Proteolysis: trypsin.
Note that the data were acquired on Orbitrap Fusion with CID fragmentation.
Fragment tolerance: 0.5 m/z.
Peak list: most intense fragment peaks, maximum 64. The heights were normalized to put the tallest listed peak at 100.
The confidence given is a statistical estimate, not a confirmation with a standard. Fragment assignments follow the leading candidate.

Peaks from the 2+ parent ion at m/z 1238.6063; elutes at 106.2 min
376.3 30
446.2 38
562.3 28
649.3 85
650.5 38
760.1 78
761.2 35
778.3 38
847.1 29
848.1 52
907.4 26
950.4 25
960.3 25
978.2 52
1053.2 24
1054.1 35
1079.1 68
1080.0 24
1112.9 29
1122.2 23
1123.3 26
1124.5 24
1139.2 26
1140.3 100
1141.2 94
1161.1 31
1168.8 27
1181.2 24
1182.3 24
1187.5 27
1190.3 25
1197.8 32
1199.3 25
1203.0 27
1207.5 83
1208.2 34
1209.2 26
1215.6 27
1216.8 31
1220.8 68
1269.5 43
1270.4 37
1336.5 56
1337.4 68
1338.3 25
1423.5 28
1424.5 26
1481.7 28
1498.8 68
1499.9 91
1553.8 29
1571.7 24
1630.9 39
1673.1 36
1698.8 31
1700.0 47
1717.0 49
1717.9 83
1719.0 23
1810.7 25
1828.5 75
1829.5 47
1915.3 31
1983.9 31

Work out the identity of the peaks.
  376.3 y1 +K(+229.16)
  562.3 y3 +SV
  649.3 y4 +S
  778.3 y5 +E
  1053.2 y7 +FQ
  1140.3 y8 +S
  1269.5 y9 +E
  1498.8 y11 +TQ
  1717.0 y13 +SM
  446.2 b2 +(+229.16)-SE
  760.1 b4 +WQ
  847.1 b5 +S
  978.2 b6 +M
  1207.5 b8 +TQ
  1336.5 b9 +E
  1423.5 b10 +S
  1698.8 b12 +FQ
  1123.3 y8-NH3
  1481.7 y11-NH3
  960.3 b6-H2O
  1190.3 b8-NH3
  1553.8 b11-NH3
  1810.7 b13-NH3
  950.4 a6
  650.5 y4 isotope
  761.2 b4 isotope
  1270.4 y9 isotope
  1424.5 b10 isotope

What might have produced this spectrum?
* (+229.16)-SEWQSMTQESFQESSVK(+229.16) (0.99)

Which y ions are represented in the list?
y1, y3, y4, y5, y7, y8, y9, y11 and y13.